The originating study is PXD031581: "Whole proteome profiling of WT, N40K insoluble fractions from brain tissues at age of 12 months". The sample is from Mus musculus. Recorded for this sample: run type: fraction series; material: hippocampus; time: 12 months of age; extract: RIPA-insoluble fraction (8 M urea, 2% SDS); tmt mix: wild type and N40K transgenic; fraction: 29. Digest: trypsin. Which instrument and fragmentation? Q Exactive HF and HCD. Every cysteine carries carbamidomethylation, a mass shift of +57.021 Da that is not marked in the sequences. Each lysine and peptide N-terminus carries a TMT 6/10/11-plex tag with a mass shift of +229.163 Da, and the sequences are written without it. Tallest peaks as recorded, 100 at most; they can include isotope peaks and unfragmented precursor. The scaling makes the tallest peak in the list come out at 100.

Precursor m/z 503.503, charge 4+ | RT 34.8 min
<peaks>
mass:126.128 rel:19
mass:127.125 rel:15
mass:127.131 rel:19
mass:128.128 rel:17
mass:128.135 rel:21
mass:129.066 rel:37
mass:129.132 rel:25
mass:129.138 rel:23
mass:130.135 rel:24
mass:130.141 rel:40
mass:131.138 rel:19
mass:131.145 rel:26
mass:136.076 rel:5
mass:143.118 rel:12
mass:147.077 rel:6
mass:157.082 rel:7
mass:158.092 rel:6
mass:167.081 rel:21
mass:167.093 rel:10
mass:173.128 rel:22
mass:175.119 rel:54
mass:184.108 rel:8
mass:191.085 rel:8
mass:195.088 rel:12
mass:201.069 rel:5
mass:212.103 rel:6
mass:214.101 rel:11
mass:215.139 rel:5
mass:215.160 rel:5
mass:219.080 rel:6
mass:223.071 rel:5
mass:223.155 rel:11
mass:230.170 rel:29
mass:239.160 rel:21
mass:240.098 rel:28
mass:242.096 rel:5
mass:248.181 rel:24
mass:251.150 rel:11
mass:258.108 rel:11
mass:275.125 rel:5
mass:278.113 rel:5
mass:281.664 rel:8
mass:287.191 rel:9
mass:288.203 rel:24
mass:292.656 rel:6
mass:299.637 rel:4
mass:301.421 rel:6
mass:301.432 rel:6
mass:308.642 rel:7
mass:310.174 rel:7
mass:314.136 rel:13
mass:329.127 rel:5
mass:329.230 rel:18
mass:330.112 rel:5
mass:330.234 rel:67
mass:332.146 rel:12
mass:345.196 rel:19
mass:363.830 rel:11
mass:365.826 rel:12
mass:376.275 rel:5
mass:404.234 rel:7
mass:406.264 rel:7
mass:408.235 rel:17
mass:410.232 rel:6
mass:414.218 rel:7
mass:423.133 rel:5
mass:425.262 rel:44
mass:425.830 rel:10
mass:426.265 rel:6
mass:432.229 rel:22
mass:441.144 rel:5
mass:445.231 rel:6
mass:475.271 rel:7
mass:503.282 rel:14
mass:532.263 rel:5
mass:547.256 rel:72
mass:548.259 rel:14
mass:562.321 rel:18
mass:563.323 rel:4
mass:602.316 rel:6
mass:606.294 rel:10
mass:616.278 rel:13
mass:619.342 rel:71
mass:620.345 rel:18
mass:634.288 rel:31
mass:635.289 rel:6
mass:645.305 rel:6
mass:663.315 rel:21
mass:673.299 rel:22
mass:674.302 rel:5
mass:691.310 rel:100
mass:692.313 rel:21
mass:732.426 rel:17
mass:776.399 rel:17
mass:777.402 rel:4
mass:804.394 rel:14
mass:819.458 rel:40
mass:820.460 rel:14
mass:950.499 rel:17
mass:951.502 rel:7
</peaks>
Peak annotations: b5 691.310; b3 547.256; y5 619.342; y1 175.119; y3 425.262; tag reporter 130.141; y7 819.458; b4 634.288; tag ion 230.170; int(EQ-H2O) 240.098; tag reporter 131.145; tag reporter 129.132; y2 288.203; tag reporter 130.135; tag reporter 129.138; b2 432.229; b5-H2O 673.299; tag reporter 128.135; b5 M+1 692.313; a5 663.315; tag reporter 131.138; tag reporter 126.128; b1 345.196; tag reporter 127.131; y4 562.321; y5 M+1 620.345; a6 776.399; y8 950.499; tag reporter 128.128; y3-NH3 408.235; y6 732.426; tag reporter 127.125; b6 804.394; y7 M+1 820.460; b3 M+1 548.259; b4-H2O 616.278; int(GHH) 332.146; int(GH) 195.088; int(EQ) 258.108; int(HI-CO) 223.155; int(HI) 251.150; a4 606.294; int(GH-CO) 167.093; int(MS-CO) 191.085; y4 2+ 281.664; a2 404.234; y5 2+ 310.174; b2-H2O 414.218; y8 M+1 951.502; y1-NH3 158.092; y5-NH3 602.316; b4 M+1 635.289; y3 M+1 426.265; y7 2+ 410.232; int(IGHH) 445.231; int(MS) 219.080; int(HH) 275.125; b5-H2O M+1 674.302; int(MS-H2O) 201.069; a6 M+1 777.402; y4 M+1 563.323
Likeliest peptide: DSDSGLEQMSIGHHIR
How sure: high
PTMs: only the fixed ones
Calculated monoisotopic mass: 2009.9792 Da
Share of listed intensity explained: 73%
Backbone bonds with an ion: 14 of 15
Protein match: Myeloid leukemia factor 2 (Mlf2, Q99KX1)
Location: 142-157
Neutral mass: 2009.983 Da